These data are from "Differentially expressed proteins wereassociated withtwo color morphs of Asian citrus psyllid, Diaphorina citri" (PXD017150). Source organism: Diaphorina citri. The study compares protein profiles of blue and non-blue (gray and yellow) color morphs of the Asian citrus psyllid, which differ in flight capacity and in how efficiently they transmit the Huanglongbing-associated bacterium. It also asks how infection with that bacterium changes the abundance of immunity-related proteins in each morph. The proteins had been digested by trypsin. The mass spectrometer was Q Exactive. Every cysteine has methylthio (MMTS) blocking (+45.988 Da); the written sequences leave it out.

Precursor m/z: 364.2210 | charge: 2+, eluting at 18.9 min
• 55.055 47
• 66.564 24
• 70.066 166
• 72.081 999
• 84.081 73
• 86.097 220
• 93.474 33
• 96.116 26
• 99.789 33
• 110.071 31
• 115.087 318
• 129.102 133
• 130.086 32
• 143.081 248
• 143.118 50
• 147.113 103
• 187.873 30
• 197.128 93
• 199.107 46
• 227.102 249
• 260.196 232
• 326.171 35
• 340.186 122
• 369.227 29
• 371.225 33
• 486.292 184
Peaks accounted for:
- y1+ +K, 147.113
- y2+ +L, 260.196
- y4+ +PE, 486.292
- b2+ +AA, 143.081
- y1-H2O+, 129.102
- y1-NH3+, 130.086
- y3-H2O+, 371.225
- a2+, 115.087
- internal VP, 197.128
- internal PE-CO, 199.107
- internal PE, 227.102
- internal VPE, 326.171
- internal PEL, 340.186
- immonium P, 70.066
- immonium V, 72.081
- immonium K-NH3, 84.081
- immonium L/I, 86.097
Suggested sequence: AAVPELK - fairly high
Elemental formula: C33H58N8O10 | Error: -0.2 ppm | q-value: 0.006 | Protein match: Malate dehydrogenase, mitochondrial (LOC103509286, A0A3Q0IXQ7) | Location: 230-236 | Taxon: Diaphorina citri | Residues whose order the peaks leave open: P4-E5